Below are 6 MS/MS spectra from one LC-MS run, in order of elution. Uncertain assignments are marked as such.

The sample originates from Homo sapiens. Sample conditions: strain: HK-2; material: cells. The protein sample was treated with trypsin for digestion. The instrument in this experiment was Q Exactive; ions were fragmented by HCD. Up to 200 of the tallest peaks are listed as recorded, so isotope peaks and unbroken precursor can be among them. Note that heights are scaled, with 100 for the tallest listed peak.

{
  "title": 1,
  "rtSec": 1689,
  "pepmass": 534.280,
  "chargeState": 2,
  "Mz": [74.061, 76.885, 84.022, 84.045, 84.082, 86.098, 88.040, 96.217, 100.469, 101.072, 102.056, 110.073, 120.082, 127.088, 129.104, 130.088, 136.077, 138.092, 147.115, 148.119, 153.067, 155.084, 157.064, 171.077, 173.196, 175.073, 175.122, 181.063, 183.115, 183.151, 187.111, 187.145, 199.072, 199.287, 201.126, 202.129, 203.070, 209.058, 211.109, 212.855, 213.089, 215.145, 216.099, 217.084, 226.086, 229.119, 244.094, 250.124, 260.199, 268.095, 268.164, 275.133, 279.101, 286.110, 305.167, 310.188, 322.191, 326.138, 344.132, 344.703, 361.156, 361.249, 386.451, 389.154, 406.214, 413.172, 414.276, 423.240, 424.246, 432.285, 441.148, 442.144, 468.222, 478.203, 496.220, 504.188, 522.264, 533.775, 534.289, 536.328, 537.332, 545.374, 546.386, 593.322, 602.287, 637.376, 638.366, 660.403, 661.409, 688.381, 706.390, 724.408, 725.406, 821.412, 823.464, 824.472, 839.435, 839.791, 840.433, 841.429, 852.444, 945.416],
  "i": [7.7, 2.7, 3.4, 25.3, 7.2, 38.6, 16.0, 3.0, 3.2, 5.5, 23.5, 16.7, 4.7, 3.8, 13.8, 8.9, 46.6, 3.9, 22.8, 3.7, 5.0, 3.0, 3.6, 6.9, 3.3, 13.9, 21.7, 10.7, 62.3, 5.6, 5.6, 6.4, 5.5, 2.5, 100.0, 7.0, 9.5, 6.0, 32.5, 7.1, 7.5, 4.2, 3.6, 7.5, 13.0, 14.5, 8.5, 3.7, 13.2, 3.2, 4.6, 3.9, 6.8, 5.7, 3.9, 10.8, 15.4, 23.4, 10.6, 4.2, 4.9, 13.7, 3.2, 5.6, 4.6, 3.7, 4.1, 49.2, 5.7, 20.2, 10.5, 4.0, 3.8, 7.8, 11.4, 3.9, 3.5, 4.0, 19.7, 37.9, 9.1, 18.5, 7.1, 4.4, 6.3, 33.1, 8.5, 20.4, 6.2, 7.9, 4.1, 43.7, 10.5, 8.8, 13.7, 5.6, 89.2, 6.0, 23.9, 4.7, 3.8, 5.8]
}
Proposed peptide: EVDSTLTFR
Probability correct: 99%
What each peak is:
175.122 → y1
322.191 → y2
423.240 → y3
536.328 → y4
637.376 → y5
724.408 → y6
839.435 → y7
229.119 → b2
305.167 → y2-NH3
406.214 → y3-NH3
310.188 → y5-H2O(2+)
706.390 → y6-H2O
211.109 → b2-H2O
326.138 → b3-H2O
413.172 → b4-H2O
102.056 → a1
201.126 → a2
175.073 → internal-DS-CO
203.070 → internal-DS
74.061 → imm. T
84.045 → imm. E-H2O
86.098 → imm. L/I
88.040 → imm. D
120.082 → imm. F
202.129 → a2 iso1
424.246 → y3 iso1
537.332 → y4 iso1
725.406 → y6 iso1
840.433 → y7 iso1
841.429 → y7 iso2

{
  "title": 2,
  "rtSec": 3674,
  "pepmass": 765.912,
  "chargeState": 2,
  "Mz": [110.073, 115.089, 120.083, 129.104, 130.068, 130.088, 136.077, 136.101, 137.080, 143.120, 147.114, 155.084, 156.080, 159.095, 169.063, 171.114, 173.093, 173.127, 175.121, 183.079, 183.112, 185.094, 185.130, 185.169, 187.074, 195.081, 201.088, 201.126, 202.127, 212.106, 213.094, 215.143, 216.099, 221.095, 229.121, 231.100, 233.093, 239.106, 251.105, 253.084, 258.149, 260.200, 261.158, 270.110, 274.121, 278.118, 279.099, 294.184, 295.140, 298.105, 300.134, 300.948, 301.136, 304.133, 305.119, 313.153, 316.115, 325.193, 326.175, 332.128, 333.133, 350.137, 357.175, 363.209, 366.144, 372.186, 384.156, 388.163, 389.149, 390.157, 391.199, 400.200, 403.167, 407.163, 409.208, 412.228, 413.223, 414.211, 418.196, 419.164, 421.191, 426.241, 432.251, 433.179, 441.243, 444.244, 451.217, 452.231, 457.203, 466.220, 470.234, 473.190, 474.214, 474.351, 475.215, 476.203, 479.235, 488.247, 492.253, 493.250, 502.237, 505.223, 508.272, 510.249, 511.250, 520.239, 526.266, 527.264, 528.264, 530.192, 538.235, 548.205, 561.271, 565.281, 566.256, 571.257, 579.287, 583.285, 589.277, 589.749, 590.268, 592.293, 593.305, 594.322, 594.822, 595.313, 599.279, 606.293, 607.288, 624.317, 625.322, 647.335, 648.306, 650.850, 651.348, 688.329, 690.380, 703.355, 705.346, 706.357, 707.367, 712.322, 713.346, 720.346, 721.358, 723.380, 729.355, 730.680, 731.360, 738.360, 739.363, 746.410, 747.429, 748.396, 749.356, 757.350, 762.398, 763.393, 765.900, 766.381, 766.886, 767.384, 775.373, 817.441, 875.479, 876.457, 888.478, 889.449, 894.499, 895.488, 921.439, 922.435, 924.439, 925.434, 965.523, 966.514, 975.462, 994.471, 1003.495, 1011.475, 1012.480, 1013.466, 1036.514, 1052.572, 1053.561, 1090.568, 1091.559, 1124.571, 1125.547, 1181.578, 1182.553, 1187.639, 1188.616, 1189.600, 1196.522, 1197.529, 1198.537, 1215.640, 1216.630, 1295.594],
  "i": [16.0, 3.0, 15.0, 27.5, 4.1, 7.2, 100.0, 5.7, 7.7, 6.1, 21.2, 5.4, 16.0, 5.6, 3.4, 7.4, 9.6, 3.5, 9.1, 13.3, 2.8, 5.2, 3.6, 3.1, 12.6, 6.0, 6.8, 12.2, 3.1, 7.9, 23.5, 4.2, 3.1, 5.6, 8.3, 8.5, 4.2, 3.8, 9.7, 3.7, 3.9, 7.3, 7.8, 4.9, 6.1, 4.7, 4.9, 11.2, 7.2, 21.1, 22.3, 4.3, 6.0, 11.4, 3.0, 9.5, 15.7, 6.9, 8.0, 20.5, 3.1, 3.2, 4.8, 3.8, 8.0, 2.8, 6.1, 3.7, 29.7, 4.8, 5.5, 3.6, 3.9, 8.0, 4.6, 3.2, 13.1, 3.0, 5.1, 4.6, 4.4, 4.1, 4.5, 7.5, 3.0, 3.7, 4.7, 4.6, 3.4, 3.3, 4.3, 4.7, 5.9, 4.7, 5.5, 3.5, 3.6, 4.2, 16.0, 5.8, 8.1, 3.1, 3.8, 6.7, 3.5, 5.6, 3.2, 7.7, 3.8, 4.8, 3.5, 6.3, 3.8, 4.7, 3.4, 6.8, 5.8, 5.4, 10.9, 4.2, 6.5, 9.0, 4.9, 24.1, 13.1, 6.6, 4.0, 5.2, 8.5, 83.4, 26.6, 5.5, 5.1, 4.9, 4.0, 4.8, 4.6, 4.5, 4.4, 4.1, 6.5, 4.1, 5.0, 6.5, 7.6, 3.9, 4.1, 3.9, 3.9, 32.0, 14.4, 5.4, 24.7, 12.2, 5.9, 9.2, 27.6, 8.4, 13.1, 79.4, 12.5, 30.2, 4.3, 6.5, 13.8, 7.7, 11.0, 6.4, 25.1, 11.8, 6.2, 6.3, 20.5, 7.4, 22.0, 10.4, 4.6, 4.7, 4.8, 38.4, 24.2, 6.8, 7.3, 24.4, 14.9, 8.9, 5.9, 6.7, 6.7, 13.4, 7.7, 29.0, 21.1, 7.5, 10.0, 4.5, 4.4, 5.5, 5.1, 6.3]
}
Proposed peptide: ETLPSQLGLC[Carbamidomethyl]SGLR
Probability correct: 90%
What each peak is:
175.121 → y1
592.293 → y5
762.398 → y7
875.479 → y8
1090.568 → y10
1187.639 → y11
594.322 → y11(2+)
650.850 → y12(2+)
231.100 → b2
441.243 → b4
326.175 → b3-H2O
594.822 → y11(2+) iso1
651.348 → y12(2+) iso1

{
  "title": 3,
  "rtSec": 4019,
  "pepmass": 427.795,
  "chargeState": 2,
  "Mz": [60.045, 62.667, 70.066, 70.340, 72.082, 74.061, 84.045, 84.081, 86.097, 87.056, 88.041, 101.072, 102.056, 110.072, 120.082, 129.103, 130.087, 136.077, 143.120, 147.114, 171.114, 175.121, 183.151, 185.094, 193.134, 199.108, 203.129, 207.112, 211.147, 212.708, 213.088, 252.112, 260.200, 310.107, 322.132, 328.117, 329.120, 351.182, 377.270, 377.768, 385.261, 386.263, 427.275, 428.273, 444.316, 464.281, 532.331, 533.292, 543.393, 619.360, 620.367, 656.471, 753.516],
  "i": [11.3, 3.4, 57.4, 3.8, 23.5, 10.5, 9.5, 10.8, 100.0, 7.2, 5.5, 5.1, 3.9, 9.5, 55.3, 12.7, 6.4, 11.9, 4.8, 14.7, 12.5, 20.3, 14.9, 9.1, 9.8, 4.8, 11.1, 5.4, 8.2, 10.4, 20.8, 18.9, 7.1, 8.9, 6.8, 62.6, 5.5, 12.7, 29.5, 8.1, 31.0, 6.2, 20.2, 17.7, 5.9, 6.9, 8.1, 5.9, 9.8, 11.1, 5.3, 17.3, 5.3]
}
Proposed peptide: TPLVALLK
Probability correct: 99%
What each peak is:
147.114 → y1
260.200 → y2
444.316 → y4
543.393 → y5
656.471 → y6
753.516 → y7
377.270 → y7(2+)
199.108 → b2
129.103 → y1-H2O
130.087 → y1-NH3
464.281 → b5-H2O
74.061 → a1
171.114 → a2
183.151 → internal-PL-CO
211.147 → internal-PL
70.066 → imm. P
72.082 → imm. V
84.081 → imm. K-NH3
86.097 → imm. L/I
377.768 → y7(2+) iso1

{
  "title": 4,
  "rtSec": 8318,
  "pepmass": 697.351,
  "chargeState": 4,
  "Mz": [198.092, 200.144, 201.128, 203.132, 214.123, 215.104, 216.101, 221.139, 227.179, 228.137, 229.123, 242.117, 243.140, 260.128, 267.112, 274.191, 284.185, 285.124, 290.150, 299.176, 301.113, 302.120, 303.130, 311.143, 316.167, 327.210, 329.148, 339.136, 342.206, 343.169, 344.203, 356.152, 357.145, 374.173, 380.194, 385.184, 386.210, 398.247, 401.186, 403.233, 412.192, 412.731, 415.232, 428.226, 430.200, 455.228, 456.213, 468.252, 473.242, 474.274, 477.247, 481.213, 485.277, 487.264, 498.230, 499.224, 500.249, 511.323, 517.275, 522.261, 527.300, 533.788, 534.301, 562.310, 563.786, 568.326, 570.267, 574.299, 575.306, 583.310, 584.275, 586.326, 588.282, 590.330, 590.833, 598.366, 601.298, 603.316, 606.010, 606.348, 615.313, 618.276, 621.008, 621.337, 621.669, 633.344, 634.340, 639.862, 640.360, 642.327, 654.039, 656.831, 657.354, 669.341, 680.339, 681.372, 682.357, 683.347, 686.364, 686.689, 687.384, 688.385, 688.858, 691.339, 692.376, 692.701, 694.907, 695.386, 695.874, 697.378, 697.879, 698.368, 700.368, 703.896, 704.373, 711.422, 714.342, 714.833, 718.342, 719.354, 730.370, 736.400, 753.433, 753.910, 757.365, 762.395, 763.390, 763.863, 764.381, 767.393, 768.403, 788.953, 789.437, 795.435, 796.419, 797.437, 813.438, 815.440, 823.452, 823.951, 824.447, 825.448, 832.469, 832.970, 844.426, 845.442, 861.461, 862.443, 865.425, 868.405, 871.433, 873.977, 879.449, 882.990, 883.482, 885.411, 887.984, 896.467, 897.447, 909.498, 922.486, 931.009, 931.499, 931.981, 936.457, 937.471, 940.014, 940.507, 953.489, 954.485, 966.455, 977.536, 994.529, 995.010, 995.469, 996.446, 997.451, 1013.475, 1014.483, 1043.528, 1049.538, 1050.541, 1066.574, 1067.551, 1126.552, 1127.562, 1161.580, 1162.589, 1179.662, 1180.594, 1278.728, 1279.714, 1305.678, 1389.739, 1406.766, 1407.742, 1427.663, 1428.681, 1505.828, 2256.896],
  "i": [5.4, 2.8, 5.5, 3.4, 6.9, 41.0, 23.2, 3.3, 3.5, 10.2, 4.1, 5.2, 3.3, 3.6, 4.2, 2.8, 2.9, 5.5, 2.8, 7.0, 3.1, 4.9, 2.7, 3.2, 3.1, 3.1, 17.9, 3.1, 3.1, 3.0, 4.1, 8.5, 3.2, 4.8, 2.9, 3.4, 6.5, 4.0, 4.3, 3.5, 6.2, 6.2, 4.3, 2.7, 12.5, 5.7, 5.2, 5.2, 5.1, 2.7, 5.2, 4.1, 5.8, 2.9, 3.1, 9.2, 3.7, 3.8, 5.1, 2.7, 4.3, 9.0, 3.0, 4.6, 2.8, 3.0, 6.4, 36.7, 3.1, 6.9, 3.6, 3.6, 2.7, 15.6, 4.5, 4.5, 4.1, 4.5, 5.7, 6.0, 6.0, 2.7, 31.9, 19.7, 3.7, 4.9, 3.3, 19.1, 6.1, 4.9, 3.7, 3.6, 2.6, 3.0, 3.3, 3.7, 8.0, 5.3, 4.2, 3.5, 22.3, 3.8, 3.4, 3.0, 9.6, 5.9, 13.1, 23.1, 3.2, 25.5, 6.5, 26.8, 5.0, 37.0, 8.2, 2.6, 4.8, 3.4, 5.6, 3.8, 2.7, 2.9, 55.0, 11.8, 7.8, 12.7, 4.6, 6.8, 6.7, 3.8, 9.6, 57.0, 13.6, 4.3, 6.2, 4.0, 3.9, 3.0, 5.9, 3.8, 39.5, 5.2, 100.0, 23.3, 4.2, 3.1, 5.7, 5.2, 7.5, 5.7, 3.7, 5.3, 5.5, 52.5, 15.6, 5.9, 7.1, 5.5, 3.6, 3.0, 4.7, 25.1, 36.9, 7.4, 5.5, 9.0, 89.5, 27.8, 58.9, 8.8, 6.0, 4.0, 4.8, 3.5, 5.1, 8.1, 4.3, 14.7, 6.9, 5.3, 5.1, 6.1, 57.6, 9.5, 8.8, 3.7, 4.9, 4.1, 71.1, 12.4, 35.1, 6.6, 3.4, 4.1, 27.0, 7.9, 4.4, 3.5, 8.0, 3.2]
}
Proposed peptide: APFVFAEVNADVVDWIQQDDGSVHK
Probability correct: 90%
What each peak is:
527.300 → y5
642.327 → y6
757.365 → y7
885.411 → y8
1013.475 → y9
1126.552 → y10
563.786 → y10(2+)
656.831 → y11(2+)
1427.663 → y12
714.342 → y12(2+)
763.863 → y13(2+)
316.167 → b3
415.232 → b4
562.310 → b5
633.344 → b6
762.395 → b7
861.461 → b8
1161.580 → b11
868.405 → y8-NH3
995.469 → y9-H2O
996.446 → y9-NH3
498.230 → y9-H2O(2+)
897.447 → y16-H2O(2+)
997.451 → y9-NH3 iso1
1014.483 → y9 iso1
1127.562 → y10 iso1
1162.589 → b11 iso1

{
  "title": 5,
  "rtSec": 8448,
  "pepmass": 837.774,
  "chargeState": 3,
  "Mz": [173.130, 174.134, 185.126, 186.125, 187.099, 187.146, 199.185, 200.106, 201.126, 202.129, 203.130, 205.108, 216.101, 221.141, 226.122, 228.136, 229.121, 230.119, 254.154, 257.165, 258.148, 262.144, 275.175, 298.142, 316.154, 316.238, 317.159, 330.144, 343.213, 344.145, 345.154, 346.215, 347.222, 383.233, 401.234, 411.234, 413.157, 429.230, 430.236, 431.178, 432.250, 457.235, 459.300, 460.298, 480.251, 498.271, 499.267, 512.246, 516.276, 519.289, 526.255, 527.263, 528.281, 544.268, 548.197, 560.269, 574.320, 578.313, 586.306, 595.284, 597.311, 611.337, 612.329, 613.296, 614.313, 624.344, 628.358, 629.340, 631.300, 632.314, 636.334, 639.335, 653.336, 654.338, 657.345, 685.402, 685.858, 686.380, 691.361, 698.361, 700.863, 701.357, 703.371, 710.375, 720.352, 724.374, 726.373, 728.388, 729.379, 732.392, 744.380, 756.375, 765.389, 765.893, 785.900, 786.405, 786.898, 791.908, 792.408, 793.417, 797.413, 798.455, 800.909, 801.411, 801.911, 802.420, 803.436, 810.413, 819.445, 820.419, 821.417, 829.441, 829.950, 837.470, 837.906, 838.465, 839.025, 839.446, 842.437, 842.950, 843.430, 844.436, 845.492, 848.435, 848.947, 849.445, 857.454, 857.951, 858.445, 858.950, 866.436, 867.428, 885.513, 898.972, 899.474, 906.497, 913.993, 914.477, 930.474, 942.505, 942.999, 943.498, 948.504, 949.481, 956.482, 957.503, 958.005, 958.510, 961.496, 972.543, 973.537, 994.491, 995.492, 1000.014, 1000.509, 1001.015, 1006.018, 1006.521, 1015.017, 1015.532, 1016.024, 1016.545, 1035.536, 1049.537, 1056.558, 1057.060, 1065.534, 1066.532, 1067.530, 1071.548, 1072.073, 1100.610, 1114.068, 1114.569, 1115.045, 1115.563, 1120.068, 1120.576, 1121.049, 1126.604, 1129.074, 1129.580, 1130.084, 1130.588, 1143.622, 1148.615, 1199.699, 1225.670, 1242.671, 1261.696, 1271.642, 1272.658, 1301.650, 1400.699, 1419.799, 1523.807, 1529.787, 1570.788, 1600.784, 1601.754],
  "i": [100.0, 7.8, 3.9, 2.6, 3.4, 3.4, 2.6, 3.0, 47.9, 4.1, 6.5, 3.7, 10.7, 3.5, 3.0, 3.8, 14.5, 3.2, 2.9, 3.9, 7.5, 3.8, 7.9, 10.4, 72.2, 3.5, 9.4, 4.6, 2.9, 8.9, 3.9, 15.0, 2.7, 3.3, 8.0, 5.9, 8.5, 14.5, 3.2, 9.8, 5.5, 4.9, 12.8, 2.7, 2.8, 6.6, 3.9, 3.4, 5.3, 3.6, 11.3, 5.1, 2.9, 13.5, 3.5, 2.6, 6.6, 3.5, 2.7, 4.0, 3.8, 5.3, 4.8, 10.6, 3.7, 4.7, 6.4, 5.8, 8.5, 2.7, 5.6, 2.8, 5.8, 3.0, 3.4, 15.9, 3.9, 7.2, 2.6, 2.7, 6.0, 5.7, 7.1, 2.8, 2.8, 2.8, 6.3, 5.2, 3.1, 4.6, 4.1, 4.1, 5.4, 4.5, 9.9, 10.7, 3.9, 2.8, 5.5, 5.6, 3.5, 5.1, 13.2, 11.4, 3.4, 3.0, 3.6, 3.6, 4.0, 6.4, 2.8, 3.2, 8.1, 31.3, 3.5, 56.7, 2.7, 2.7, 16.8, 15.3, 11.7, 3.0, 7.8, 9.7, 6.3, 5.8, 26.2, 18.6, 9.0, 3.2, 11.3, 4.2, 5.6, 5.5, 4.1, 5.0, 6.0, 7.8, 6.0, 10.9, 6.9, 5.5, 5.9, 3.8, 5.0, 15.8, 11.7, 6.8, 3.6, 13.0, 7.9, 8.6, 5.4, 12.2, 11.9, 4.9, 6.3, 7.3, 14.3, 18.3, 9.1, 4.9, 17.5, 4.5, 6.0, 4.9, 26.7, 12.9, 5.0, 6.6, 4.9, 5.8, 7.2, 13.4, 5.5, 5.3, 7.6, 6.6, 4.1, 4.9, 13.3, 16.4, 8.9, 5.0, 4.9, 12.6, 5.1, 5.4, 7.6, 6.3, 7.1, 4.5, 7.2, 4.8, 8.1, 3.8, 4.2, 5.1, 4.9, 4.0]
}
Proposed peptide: AELVQGQSAPVGMKAEGFVDALHR isolated at M+1
Probability correct: 40%
What each peak is:
611.337 → y5
857.454 → y7
429.230 → y7(2+)
914.477 → y8
1114.569 → y10
1242.671 → y11
1529.787 → y14
765.389 → y14(2+)
1049.537 → y20(2+)
726.373 → b7
839.446 → y7-H2O
866.436 → b9-H2O
867.428 → b9-NH3
765.893 → y14(2+) iso1
1115.563 → y10 iso1

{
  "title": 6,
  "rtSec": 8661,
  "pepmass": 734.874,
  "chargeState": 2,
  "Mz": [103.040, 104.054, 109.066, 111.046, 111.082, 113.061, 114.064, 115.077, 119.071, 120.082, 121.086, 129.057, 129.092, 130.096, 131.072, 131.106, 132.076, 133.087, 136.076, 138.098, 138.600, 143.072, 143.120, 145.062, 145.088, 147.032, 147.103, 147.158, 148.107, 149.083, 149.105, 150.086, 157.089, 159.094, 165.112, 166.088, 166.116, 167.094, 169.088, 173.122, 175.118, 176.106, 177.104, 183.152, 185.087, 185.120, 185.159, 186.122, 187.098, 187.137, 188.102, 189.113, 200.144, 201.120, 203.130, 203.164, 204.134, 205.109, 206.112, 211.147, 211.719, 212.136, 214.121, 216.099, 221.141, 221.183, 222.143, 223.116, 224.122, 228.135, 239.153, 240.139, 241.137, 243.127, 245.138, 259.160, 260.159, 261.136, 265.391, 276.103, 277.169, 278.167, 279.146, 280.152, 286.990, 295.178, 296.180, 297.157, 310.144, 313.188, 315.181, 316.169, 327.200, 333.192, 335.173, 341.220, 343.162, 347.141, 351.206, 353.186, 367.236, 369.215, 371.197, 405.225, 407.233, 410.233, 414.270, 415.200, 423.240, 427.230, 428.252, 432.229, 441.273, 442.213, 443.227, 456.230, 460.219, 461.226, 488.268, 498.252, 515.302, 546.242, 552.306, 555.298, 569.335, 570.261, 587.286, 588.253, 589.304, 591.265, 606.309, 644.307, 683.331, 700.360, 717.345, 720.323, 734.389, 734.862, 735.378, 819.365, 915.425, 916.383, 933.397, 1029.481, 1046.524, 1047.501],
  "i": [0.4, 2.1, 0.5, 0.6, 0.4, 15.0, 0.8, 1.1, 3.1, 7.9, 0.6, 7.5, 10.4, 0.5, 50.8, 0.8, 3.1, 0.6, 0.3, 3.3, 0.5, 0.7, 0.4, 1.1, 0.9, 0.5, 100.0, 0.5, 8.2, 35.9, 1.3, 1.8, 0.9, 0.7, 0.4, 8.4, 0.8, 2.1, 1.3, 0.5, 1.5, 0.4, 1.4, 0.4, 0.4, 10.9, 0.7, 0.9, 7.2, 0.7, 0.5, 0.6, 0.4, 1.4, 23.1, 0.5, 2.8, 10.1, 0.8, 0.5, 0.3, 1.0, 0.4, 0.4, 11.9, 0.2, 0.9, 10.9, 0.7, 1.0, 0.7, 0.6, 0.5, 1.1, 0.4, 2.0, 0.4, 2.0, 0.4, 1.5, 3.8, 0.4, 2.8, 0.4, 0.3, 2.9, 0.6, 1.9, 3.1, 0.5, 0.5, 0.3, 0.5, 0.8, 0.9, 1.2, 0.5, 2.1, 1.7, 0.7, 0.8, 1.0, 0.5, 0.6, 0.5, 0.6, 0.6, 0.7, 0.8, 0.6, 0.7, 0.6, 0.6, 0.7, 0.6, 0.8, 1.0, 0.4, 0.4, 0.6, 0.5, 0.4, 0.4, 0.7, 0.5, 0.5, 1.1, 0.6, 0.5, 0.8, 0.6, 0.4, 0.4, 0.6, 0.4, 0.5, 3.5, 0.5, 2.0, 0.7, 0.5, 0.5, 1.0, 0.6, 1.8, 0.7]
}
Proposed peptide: SGMALMEVNLLSGF
Probability correct: 70%
What each peak is:
166.088 → y1
310.144 → y3
145.062 → b2
276.103 → b3
347.141 → b4
460.219 → b5
591.265 → b6
720.323 → b7
1046.524 → b10
442.213 → b5-H2O
915.425 → b9-H2O
916.383 → b9-NH3
1029.481 → b10-NH3
432.229 → a5
104.054 → imm. M
120.082 → imm. F
121.086 → imm. F iso1
461.226 → b5 iso1